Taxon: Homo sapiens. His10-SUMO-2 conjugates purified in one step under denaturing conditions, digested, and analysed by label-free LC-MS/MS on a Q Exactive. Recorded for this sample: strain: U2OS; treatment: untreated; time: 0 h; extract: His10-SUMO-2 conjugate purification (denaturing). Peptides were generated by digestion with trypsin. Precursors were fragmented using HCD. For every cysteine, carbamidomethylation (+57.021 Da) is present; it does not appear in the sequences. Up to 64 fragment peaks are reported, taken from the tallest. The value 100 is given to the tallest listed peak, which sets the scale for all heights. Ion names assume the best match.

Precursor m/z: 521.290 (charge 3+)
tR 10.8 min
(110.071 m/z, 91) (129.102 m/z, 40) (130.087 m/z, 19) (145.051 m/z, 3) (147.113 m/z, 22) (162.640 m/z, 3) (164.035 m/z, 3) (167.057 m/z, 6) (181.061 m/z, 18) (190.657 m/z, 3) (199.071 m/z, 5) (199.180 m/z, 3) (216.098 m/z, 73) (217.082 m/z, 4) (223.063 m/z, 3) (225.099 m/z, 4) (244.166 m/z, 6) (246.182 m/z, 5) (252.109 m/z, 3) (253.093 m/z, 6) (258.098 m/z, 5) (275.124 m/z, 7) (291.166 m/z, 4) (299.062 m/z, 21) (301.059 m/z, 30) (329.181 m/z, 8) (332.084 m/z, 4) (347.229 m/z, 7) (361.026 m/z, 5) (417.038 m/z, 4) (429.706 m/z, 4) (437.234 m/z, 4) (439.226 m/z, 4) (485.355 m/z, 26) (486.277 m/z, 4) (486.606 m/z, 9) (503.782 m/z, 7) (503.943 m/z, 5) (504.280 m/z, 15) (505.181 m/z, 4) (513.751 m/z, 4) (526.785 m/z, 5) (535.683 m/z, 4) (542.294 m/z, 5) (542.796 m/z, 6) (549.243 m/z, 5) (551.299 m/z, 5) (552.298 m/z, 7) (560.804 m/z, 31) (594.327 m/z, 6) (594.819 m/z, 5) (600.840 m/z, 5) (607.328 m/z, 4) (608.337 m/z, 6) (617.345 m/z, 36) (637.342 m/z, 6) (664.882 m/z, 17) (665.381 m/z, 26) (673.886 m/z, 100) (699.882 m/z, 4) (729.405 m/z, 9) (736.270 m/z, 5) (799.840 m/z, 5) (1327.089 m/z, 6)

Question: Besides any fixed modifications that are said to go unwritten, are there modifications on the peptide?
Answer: None to report.

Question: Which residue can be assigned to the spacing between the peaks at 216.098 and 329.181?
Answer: Gap 113.083: leucine or isoleucine (L/I), residue mass 113.084.

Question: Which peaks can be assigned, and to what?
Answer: 110.071 [immonium H]; 129.102 [y1-H2O]; 130.087 [y1-NH3]; 147.113 [y1]; 199.071 [b2-NH3]; 216.098 [b2]; 246.182 [y2]; 252.109 [internal NH]; 329.181 [b3]; 347.229 [y3]; 503.782 [y8^2+]; 560.804 [y9^2+]; 608.337 [y10-H2O^2+]; 617.345 [y10^2+]; 664.882 [y11-H2O^2+]; 665.381 [y11-NH3^2+]; 673.886 [y11^2+]; 729.405 [y12-NH3^2+]

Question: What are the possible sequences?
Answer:
1. SQLINHQRTHTVK, probability 0.99

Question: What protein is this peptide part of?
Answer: Zinc finger protein 84 (ZNF84, P51523), residues 724 to 736.

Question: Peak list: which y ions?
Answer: y1, y2, y3, y8, y9, y10 and y11.

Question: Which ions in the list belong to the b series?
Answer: b2 and b3.

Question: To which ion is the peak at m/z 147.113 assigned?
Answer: m/z 147.113 is y1: the last residue (K), charge 1+.